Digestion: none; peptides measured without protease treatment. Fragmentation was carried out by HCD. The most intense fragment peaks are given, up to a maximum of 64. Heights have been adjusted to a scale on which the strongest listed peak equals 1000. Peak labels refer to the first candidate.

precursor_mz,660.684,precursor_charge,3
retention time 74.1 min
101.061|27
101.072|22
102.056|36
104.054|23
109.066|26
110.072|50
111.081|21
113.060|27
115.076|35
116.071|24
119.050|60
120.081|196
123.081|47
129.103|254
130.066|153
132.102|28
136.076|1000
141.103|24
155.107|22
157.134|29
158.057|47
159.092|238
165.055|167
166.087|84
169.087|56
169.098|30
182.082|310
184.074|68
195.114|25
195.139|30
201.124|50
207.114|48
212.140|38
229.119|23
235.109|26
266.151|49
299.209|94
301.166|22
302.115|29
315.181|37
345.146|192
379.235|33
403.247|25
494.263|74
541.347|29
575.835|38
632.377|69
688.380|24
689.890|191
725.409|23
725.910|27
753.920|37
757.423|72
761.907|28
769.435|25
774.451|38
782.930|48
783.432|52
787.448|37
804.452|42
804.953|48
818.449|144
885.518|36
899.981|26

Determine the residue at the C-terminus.
Y, tyrosine.

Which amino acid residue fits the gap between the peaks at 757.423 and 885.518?
The gap amounts to 128.095; the matching residue is lysine (K) at residue mass 128.095.

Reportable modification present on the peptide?
No.

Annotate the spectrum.
182.082 (y1), 345.146 (y2), 541.347 (b5), 757.423 (b7), 885.518 (b8), 575.835 (b11(2+)), 632.377 (b12(2+)), 689.890 (b13(2+)), 782.930 (b14(2+)), 818.449 (b15(2+)), 899.981 (b16(2+)), 141.103 (PA-CO internal), 169.098 (PA internal), 195.114 (PP internal), 201.124 (SL internal), 207.114 (AY-CO internal), 229.119 (ID internal), 235.109 (AY internal), 266.151 (PPA internal), 302.115 (DW internal), 379.235 (PPAI internal), 494.263 (PPAID internal), 102.056 (E immonium), 136.076 (Y immonium), 159.092 (W immonium), 783.432 (b14(2+)+i)

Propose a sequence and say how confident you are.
{"RLASLSEKPPAIDWAYY": "99%"}

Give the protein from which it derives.
ATP synthase peripheral stalk subunit d, mitochondrial (Atp5pd, Q9DCX2), residues 41 to 57.

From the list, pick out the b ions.
b5, b7, b8, b11, b12, b13, b14, b15 and b16.

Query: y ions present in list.
y1 and y2.

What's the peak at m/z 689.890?
The identity of the m/z 689.890 peak is b13(2+): the first 13 residues (RLASLSEKPPAID), charge 2+.